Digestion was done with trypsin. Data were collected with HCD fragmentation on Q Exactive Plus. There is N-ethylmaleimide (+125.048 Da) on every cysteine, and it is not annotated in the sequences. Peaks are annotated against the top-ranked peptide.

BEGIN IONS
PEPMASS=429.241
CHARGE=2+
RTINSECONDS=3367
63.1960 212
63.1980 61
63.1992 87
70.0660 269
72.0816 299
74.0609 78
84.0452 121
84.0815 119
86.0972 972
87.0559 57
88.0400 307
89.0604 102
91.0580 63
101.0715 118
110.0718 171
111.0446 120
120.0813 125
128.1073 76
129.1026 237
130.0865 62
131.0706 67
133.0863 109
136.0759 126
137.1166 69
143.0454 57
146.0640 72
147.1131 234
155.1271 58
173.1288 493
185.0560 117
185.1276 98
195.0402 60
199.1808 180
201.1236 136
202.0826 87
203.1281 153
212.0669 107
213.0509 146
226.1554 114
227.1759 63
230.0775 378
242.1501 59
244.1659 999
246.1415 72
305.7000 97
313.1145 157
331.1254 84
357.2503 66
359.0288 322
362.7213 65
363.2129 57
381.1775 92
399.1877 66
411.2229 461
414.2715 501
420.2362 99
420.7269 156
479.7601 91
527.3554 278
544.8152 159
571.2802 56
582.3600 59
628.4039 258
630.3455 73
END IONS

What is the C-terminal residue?
It is lysine (K).

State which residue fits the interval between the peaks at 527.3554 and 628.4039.
The gap amounts to 101.0485; the matching residue is threonine (T) at residue mass 101.0477.

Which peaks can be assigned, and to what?
147.1131 (y1 +K), 244.1659 (y2 +P), 357.2503 (y3 +L), 414.2715 (y4 +G), 527.3554 (y5 +L), 628.4039 (y6 +T), 230.0775 (b2 +DN), 331.1254 (b3 +T), 129.1026 (y1-H2O), 130.0865 (y1-NH3), 226.1554 (y2-H2O), 305.7000 (y6-H2O++), 362.7213 (y7-H2O++), 363.2129 (y7-NH3++), 212.0669 (b2-H2O), 213.0509 (b2-NH3), 313.1145 (b3-H2O), 88.0400 (a1), 202.0826 (a2), 420.2362 (p-H2O++), 420.7269 (p-NH3++), 70.0660 (immonium P), 74.0609 (immonium T), 84.0815 (immonium K-NH3), 86.0972 (immonium L/I), 87.0559 (immonium N)

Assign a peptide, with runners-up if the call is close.
DNTLGLPK
Match confidence: confident, 99%
Runners-up: nothing close

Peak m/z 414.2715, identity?
The peak at m/z 414.2715 is y4: the last 4 residues (GLPK), charge 1+.

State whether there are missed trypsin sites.
None were missed.

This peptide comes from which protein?
Mitochondrial-processing peptidase subunit alpha (Mppa, Q7K3W2), residues 243 to 250.

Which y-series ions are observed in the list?
y1, y2, y3, y4, y5 and y6.